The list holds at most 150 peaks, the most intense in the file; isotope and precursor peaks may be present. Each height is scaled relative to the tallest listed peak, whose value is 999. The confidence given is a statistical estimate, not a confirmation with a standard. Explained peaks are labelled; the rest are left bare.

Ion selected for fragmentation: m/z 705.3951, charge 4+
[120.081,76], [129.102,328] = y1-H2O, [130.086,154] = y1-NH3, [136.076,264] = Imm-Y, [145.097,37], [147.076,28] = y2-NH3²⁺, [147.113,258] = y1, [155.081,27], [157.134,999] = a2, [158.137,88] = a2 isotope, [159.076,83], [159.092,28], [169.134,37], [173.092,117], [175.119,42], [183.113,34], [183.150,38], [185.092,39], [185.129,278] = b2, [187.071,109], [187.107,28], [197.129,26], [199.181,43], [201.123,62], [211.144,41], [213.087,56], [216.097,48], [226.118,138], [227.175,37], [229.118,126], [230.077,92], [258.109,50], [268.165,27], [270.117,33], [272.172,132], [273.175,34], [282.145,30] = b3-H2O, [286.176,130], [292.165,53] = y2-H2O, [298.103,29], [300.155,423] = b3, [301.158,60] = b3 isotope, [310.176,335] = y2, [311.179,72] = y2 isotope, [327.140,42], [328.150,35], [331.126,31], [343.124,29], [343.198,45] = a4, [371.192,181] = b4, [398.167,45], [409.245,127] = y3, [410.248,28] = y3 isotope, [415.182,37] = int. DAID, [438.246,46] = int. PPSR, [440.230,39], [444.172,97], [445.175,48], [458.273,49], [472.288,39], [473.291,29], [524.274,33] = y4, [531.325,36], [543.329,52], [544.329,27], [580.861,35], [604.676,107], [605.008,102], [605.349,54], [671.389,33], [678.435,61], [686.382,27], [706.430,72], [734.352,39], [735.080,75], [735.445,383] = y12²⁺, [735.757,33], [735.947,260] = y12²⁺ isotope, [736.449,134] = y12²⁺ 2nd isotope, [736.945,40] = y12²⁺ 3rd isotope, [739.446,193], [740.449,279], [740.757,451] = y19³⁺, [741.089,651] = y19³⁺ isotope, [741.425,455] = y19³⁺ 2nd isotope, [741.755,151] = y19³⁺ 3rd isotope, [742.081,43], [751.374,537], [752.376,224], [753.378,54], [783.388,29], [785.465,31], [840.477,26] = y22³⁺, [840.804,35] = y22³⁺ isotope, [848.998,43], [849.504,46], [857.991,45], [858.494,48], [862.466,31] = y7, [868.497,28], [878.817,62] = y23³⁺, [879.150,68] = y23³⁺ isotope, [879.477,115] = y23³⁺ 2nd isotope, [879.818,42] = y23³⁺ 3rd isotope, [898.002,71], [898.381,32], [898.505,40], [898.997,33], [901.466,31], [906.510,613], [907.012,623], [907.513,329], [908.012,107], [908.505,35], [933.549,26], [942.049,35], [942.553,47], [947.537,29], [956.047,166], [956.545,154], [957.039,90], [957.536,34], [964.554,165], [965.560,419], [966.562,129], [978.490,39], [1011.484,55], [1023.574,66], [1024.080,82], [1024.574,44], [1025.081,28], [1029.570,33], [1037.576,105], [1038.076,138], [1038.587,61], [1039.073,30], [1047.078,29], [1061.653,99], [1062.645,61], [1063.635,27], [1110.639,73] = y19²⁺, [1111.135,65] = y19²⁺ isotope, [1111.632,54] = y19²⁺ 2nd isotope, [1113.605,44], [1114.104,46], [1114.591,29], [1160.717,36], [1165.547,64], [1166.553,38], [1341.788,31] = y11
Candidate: AIDAIDPPSRPTDKPLRLPLQDVYK
Estimated confidence: 0.90
Close rivals: none in contention
Modifications: none
Precursor mass error: +4.4 ppm
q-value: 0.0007

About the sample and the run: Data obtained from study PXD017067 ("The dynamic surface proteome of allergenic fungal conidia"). Recorded for this sample: organism: Alternaria alternata; material: resting conidia. Digested with trypsin. Instrument used: Q Exactive.